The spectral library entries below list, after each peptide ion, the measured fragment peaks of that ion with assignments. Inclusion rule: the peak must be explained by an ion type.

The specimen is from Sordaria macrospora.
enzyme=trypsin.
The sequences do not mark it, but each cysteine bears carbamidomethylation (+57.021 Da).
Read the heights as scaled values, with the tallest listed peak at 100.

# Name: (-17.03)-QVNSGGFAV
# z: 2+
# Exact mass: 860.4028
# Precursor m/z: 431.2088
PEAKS
[72.081, 100] V immonium
[84.045, 2] a1
[87.056, 4] N immonium
[118.087, 96] y1
[120.081, 30] F immonium
[174.086, 2] int(NS-CO)
[183.113, 36] a2
[184.070, 3] int(NS-H2O)
[189.123, 19] y2
[202.082, 8] int(NS)
[205.097, 3] int(GF)
[211.107, 12] b2
[262.118, 9] int(GGF)
[316.125, 4] int(NSGG)
[325.151, 23] b3
[333.156, 3] int(GGFA)
[394.170, 10] b4-H2O
[412.182, 11] b4
[451.192, 25] b5-H2O
[452.179, 4] b5-NH3
[469.201, 16] b5
[508.215, 14] b6-H2O
[509.199, 15] b6-NH3
[526.225, 39] b6
//
Estimated confidence: high

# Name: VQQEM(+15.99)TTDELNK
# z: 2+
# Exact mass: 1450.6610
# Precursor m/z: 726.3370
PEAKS
[101.071, 12] Q immonium
[102.055, 9] E immonium
[129.103, 62] y1-H2O
[147.113, 16] y1
[200.138, 8] a2
[211.107, 42] b2-NH3
[228.134, 100] b2
[261.155, 44] y2
[356.192, 18] b3
[374.235, 11] y3
[503.279, 10] y4
[618.308, 16] y5
[719.346, 25] y6
[820.401, 20] y7
[903.440, 11] y8-CH4SO
[967.430, 23] y8
[1032.482, 16] y9-CH4SO
[1096.468, 40] y9
[1207.511, 18] y10-NH3
[1224.552, 61] y10
//
Estimated confidence: high